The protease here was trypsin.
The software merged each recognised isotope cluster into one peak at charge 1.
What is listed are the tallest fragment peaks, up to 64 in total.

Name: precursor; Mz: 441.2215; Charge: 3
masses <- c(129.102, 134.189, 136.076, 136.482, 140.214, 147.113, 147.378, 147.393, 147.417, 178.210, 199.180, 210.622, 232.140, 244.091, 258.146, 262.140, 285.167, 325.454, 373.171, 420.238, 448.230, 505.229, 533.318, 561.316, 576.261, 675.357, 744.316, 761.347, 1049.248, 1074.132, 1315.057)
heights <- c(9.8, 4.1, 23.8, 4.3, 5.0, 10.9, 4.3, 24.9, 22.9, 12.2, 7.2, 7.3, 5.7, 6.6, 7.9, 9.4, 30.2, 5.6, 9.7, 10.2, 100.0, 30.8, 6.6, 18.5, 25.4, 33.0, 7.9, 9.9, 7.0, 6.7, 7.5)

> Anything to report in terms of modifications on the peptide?
Nope.

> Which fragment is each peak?
b3+ 448.23; b5+ 675.36; y4+ 505.23; b2+ 285.17; y5+ 576.26; immonium Y 136.08; b4+ 561.32; y1+ 147.11; a3+ 420.24; y7+ 761.35; y1-H2O+ 129.10; y3-NH3+ 373.17; y2+ 262.14; y7-NH3+ 744.32; a4+ 533.32; int. DQ 244.09

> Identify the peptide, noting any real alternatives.
1) RQYLNAADQDK, probability 99%

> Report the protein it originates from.
High mobility group protein 20A (LOC113499039, A0A7E5W3G0, Trichoplusia ni), residues 126 to 136.